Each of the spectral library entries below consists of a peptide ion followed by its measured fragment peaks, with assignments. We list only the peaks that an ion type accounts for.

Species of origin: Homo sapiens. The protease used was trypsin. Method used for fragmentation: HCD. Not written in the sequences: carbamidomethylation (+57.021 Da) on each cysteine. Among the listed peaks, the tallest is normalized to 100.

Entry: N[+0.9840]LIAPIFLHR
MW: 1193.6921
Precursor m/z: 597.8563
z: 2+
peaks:
1) 110.07 : 2 [immonium H]
2) 120.08 : 4 [immonium F]
3) 157.13 : 3 [internal-IA-CO]
4) 175.12 : 12 [y1+]
5) 183.15 : 11 [internal-PI-CO]
6) 185.13 : 3 [internal-IA]
7) 201.12 : 43 [a2+]
8) 211.15 : 5 [internal-PI]
9) 229.12 : 29 [b2+]
10) 312.18 : 4 [y2+]
11) 342.20 : 11 [b3+]
12) 391.74 : 15 [y6++]
13) 425.26 : 3 [y3+]
14) 427.26 : 4 [y7++]
15) 572.33 : 33 [y4+]
16) 685.41 : 6 [y5+]
17) 782.47 : 100 [y6+]
18) 853.51 : 40 [y7+]
19) 966.59 : 16 [y8+]
Confidence in the match: almost certain

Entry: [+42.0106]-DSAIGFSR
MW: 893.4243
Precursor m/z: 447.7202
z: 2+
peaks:
1) 112.09 : 3 [immonium R-NH3]
2) 120.08 : 7 [immonium F]
3) 130.05 : 14 [a1+]
4) 157.13 : 4 [internal-AI-CO]
5) 158.09 : 4 [y1-NH3+]
6) 175.12 : 16 [y1+]
7) 177.10 : 6 [internal-GF-CO]
8) 185.13 : 1 [internal-AI]
9) 205.10 : 3 [internal-GF]
10) 217.08 : 18 [a2+]
11) 227.07 : 51 [b2-H2O+]
12) 235.11 : 2 [internal-FS]
13) 242.15 : 2 [internal-AIG]
14) 244.14 : 2 [y2-H2O+]
15) 245.08 : 20 [b2+]
16) 245.13 : 19 [y2-NH3+]
17) 262.15 : 4 [y2+]
18) 288.12 : 3 [a3+]
19) 292.13 : 3 [internal-GFS]
20) 298.10 : 18 [b3-H2O+]
21) 316.12 : 7 [b3+]
22) 392.19 : 3 [y3-NH3+]
23) 409.22 : 6 [y3+]
24) 466.24 : 100 [y4+]
25) 561.32 : 2 [y5-H2O+]
26) 562.30 : 3 [y5-NH3+]
27) 579.33 : 56 [y5+]
28) 632.35 : 3 [y6-H2O+]
29) 650.36 : 39 [y6+]
30) 737.40 : 5 [y7+]
Confidence in the match: almost certain

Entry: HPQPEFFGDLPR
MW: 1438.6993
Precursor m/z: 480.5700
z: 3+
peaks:
1) 101.07 : 4 [immonium Q]
2) 102.06 : 9 [immonium E]
3) 110.07 : 14 [immonium H]
4) 112.09 : 3 [immonium R-NH3]
5) 120.08 : 100 [immonium F]
6) 158.09 : 5 [y1-NH3+]
7) 175.12 : 23 [y1+]
8) 235.12 : 8 [b2+]
9) 255.14 : 9 [y2-NH3+]
10) 272.17 : 15 [y2+]
11) 345.17 : 13 [b3-H2O+]
12) 363.18 : 5 [b3+]
13) 385.25 : 15 [y3+]
14) 500.28 : 4 [y4+]
15) 557.30 : 21 [y5+]
16) 571.26 : 3 [b5-H2O+]
17) 589.27 : 5 [b5+]
18) 704.37 : 5 [y6+]
19) 736.34 : 3 [b6+]
20) 851.45 : 2 [y7+]
Confidence in the match: highly likely

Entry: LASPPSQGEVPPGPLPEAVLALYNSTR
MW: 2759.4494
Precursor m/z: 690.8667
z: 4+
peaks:
1) 102.06 : 5 [immonium E]
2) 136.08 : 16 [immonium Y]
3) 155.08 : 13 [internal-PG]
4) 157.13 : 21 [a2+]
5) 158.09 : 2 [y1-NH3+]
6) 175.12 : 10 [y1+]
7) 183.15 : 8 [internal-PL-CO]
8) 185.09 : 4 [internal-SP]
9) 185.13 : 24 [b2+]
10) 187.07 : 5 [internal-GE]
11) 195.11 : 2 [internal-PP]
12) 199.11 : 6 [internal-PE-CO]
13) 211.14 : 2 [internal-PL]
14) 227.10 : 15 [internal-PE]
15) 252.13 : 18 [internal-PPG]
16) 254.15 : 2 [b3-H2O+]
17) 259.14 : 4 [y2-NH3+]
18) 264.13 : 4 [internal-SPP-H2O]
19) 272.16 : 9 [b3+]
20) 276.17 : 7 [y2+]
21) 278.11 : 2 [internal-YN]
22) 282.14 : 6 [internal-SPP]
23) 298.14 : 20 [internal-PEA]
24) 320.66 : 2 [y5++]
25) 363.20 : 12 [y3+]
26) 365.22 : 9 [internal-PGPL]
27) 369.21 : 8 [b4+]
28) 397.21 : 9 [internal-PEAV]
29) 410.20 : 10 [internal-PPSQ]
30) 460.21 : 8 [y4-NH3+]
31) 462.27 : 22 [internal-PPGPL]
32) 466.26 : 2 [b5+]
33) 467.22 : 5 [internal-PPSQG]
34) 477.24 : 41 [y4+]
35) 499.21 : 4 [internal-PSQGE]
36) 581.33 : 2 [internal-PEAVLA]
37) 591.31 : 2 [internal-PGPLPE]
38) 596.27 : 30 [internal-PPSQGE]
39) 598.28 : 7 [internal-PSQGEV]
40) 623.27 : 8 [y5-NH3+]
41) 640.30 : 100 [y5+]
42) 663.35 : 4 [b7-H2O+]
43) 681.35 : 8 [b7+]
44) 736.36 : 6 [y6-NH3+]
45) 738.38 : 7 [b8+]
46) 753.39 : 62 [y6+]
47) 807.40 : 4 [y7-NH3+]
48) 824.42 : 71 [y7+]
49) 867.42 : 27 [b9+]
50) 897.99 : 46 [y17++]
51) 937.51 : 31 [y8+]
52) 948.48 : 15 [b10-H2O+]
53) 966.48 : 30 [b10+]
54) 1036.57 : 5 [y9+]
55) 1107.62 : 6 [y10+]
56) 1333.71 : 22 [y12+]
Confidence in the match: almost certain

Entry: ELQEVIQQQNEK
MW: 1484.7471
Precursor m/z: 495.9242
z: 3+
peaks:
1) 129.10 : 7 [y1-H2O+]
2) 147.11 : 15 [y1+]
3) 201.12 : 5 [internal-EV-CO]
4) 214.16 : 5 [internal-LQ-CO]
5) 215.14 : 18 [a2+]
6) 225.12 : 22 [b2-H2O+]
7) 229.12 : 6 [internal-EV]
8) 240.10 : 8 [internal-QE-H2O]
9) 242.15 : 32 [internal-LQ]
10) 243.13 : 6 [b2+]
11) 257.13 : 4 [internal-QQ]
12) 258.11 : 28 [internal-QE]
13) 276.16 : 5 [y2+]
14) 314.66 : 4 [y5-H2O++]
15) 353.18 : 40 [b3-H2O+]
16) 357.18 : 20 [internal-QEV]
17) 371.19 : 15 [b3+]
18) 378.69 : 25 [y6-H2O++]
19) 379.18 : 13 [y6-NH3++]
20) 387.69 : 34 [y6++]
21) 390.20 : 22 [y3+]
22) 435.72 : 17 [y7-NH3++]
23) 444.24 : 34 [y7++]
24) 470.26 : 7 [internal-LQEV]
25) 482.22 : 46 [b4-H2O+]
26) 500.24 : 50 [b4+]
27) 501.24 : 28 [y4-NH3+]
28) 518.26 : 52 [y4+]
29) 558.29 : 4 [y9++]
30) 571.31 : 16 [a5+]
31) 581.30 : 41 [b5-H2O+]
32) 582.29 : 5 [b5-NH3+]
33) 599.31 : 99 [b5+]
34) 613.31 : 20 [y10-H2O++]
35) 613.81 : 26 [y10-NH3++]
36) 622.32 : 7 [y10++]
37) 628.30 : 17 [y5-H2O+]
38) 629.29 : 42 [y5-NH3+]
39) 646.32 : 100 [y5+]
40) 694.37 : 5 [b6-H2O+]
41) 712.39 : 14 [b6+]
42) 756.36 : 7 [y6-H2O+]
43) 757.35 : 94 [y6-NH3+]
44) 774.38 : 96 [y6+]
45) 887.46 : 17 [y7+]
Confidence in the match: almost certain

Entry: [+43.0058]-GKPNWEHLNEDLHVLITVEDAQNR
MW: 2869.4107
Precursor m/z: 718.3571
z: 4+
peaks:
1) 155.08 : 19 [b3-NH3++]
2) 159.09 : 16 [immonium W]
3) 175.12 : 30 [y1+]
4) 212.10 : 32 [b2-NH3+]
5) 229.13 : 15 [b2+]
6) 350.22 : 17 [internal-LHV]
7) 359.12 : 12 [internal-NED]
8) 417.22 : 11 [y3+]
9) 488.26 : 66 [y4+]
10) 538.59 : 32 [b13+++]
11) 603.29 : 42 [y5+]
12) 682.30 : 47 [b11++]
13) 732.33 : 66 [y6+]
14) 738.85 : 27 [b12++]
15) 739.35 : 39 [b12++ 13C]
16) 807.38 : 21 [b13++]
17) 807.88 : 23 [b13++ 13C]
18) 831.39 : 75 [y7+]
19) 856.91 : 18 [b14++]
20) 932.44 : 100 [y8+]
21) 1045.53 : 46 [y9+]
22) 1158.61 : 58 [y10+]
23) 1248.57 : 24 [b10+]
24) 1257.68 : 21 [y11+]
Confidence in the match: almost certain